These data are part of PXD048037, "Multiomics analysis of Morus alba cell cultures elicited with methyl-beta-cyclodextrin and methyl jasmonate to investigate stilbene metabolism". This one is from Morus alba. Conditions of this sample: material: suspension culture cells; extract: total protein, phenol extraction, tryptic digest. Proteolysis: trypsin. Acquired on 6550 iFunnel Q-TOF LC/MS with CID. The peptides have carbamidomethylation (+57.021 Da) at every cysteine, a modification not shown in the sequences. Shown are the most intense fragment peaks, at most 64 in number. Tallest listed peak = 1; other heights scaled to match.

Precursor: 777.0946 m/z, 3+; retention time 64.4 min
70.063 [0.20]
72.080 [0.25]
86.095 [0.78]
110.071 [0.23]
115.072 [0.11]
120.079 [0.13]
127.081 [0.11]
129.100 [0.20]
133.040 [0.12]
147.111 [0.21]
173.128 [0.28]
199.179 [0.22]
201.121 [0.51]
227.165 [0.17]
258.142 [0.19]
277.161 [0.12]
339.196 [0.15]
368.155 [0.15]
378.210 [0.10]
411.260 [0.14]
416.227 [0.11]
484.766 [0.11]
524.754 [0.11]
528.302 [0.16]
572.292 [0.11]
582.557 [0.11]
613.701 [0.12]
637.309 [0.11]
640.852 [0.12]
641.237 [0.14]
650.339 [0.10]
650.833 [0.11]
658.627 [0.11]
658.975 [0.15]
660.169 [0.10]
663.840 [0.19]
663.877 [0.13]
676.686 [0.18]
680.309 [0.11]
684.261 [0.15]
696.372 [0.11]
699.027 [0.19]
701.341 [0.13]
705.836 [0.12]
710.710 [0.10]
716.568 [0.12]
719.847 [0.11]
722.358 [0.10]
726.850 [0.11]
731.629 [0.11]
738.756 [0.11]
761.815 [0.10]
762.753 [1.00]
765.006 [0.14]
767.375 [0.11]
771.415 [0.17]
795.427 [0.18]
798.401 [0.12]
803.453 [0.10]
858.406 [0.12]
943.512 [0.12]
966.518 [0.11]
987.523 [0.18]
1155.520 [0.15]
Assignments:
72.080 → Imm-V
86.095 → Imm-L/I
110.071 → Imm-H
129.100 → y1-H2O
147.111 → y1
173.128 → a2
201.121 → b2
258.142 → b3
339.196 → b4-H2O
771.415 → precursor-NH3+++
Hits: {"SLGVK[Carbamyl]LVHGDLNDHGSLVNAIK": 0.35, "anything else": 0.65}
Observed mass: 2328.262 Da